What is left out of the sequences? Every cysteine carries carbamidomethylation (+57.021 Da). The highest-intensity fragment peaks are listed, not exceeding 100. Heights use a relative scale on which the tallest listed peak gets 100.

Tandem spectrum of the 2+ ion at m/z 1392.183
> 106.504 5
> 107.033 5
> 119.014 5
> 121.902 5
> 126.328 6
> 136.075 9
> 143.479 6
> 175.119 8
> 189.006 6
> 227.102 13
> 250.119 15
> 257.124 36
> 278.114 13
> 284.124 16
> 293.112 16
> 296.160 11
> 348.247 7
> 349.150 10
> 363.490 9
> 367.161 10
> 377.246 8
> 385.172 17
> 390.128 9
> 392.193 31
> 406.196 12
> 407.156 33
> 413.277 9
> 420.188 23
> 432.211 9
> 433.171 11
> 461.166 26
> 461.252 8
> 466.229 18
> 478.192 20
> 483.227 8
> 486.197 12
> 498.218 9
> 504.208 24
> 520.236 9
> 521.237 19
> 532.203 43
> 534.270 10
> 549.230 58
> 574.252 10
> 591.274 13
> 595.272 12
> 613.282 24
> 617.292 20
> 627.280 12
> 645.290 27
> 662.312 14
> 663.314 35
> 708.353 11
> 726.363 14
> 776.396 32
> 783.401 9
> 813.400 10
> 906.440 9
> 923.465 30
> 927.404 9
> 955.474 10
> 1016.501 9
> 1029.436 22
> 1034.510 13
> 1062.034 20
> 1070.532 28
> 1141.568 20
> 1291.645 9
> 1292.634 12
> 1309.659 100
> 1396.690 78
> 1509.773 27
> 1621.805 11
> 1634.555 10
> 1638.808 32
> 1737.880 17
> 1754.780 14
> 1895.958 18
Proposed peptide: not identified
Observed mass: 2782.351 Da

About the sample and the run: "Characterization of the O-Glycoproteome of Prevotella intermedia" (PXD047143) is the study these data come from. The biological material was derived from Prevotella intermedia ATCC 25611 = DSM 20706. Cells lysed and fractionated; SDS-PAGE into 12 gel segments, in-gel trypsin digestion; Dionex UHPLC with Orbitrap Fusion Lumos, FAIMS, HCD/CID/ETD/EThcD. Experimental condition: strain: ATCC 25611. The digest was prepared with trypsin. Acquired on Orbitrap Fusion Lumos.